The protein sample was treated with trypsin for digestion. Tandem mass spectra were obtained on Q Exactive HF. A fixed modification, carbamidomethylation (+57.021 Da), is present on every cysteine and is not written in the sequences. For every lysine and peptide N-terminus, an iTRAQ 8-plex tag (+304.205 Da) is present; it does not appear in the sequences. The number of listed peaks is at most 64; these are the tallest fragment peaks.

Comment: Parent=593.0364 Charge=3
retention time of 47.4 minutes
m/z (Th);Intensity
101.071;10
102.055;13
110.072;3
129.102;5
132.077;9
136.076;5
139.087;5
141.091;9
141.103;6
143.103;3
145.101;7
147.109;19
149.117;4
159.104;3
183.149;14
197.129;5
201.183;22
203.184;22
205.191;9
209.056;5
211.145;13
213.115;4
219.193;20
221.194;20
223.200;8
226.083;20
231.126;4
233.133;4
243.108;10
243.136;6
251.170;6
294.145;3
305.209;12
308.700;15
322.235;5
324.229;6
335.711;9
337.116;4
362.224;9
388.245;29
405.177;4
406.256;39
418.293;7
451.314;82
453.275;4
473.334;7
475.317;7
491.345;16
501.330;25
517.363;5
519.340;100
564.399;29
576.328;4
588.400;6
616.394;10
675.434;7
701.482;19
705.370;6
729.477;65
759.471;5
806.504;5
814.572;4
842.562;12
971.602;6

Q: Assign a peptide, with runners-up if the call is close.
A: TLPLLENQIK
Conf.: almost certain

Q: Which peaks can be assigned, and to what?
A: immonium Q at 101.071; immonium E at 102.055; int(LP-28) at 183.149; int(LP) at 211.145; int(NQ) at 243.108; whole tag at 305.209; int(LPL) at 324.229; b1 at 406.256; y1 at 451.314; a2 at 491.345; b2-18 at 501.330; b2 at 519.340; y2 at 564.399; a3 at 588.400; b3 at 616.394; y3-17 at 675.434; a4 at 701.482; b4 at 729.477; y4 at 806.504; b5 at 842.562; b6 at 971.602